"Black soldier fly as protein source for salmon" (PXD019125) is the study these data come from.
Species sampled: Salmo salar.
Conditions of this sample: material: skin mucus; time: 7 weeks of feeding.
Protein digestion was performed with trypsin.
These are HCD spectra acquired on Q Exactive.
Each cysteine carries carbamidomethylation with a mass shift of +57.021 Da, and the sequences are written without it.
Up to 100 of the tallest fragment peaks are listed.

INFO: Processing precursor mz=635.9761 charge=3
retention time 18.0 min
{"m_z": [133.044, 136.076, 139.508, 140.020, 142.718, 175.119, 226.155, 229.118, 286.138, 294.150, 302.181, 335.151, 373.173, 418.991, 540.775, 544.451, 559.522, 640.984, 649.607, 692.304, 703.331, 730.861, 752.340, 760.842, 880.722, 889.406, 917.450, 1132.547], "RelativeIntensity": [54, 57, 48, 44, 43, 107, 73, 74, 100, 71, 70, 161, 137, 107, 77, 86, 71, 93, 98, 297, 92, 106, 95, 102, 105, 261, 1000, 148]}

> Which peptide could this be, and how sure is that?
KSGIDICSQPKEVECR
Certainty: 99%

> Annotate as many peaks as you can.
133.044 = C(cam) immonium, 175.119 = y1, 226.155 = internal PK, 229.118 = internal ID, 286.138 = internal GID, 335.151 = y2, 373.173 = internal SGID, 692.304 = y5, 703.331 = y11^2+, 752.340 = y12-NH3^2+, 760.842 = y12^2+, 889.406 = y15^2+, 917.450 = y7, 1132.547 = y9

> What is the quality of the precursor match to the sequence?
With a calculated m/z of 635.9768, the error comes to -1.0 ppm.

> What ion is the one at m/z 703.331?
What appears at m/z 703.331 is y11^2+, namely the last 11 residues (ICSQPKEVECR), charge 2+.